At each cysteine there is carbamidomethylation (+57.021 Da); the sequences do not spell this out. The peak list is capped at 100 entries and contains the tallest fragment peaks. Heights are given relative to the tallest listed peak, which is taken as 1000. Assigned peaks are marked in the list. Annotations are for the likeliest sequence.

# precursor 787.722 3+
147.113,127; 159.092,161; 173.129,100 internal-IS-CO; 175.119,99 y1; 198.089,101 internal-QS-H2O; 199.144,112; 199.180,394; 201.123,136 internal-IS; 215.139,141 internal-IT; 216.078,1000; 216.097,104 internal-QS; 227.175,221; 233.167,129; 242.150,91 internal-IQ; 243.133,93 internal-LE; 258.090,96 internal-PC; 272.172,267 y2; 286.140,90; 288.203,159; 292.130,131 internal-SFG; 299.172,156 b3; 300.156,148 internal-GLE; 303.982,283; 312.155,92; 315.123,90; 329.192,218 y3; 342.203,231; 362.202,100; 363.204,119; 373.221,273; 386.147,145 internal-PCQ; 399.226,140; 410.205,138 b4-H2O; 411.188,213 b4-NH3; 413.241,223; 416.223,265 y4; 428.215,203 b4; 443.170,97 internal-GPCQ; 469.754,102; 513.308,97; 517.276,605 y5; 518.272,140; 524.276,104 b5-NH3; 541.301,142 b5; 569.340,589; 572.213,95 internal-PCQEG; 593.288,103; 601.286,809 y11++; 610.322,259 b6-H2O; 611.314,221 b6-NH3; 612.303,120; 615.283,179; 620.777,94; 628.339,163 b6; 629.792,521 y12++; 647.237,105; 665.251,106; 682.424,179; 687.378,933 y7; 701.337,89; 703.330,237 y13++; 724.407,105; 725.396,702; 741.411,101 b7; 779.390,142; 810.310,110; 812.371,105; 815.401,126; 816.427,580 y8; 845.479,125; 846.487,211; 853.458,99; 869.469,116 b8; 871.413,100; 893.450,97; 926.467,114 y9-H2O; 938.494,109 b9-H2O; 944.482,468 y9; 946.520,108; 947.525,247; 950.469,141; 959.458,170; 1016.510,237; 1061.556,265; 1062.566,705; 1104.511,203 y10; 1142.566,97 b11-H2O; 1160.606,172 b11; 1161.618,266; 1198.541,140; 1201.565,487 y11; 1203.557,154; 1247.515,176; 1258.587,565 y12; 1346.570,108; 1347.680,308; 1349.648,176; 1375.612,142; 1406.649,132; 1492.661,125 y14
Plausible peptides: {"QGLEISIQSFGPCQEGITSGPR": "99%"}
Elemental formula: C100H161N29O35S
Calculated mass: 2360.1431 Da
Explained intensity: 47%
Bonds covered: 18 of 21
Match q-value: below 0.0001
Species: Bos taurus
Order not shown by the fragments: Q1-L3, G16-I17
Likely also present: LLDAVDTYIPVPTR/2 at m/z 786.94, with b2 = 227.175, b3 = 342.203, y3 = 373.221, b4 = 413.241, y5 = 569.340, y6 = 682.424

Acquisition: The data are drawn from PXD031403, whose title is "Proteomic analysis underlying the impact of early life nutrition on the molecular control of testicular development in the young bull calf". Sample: Bos taurus. The sample: material: testes parenchyma. Enzyme: trypsin. The fragmentation method was HCD, and the measurements were made on Q Exactive.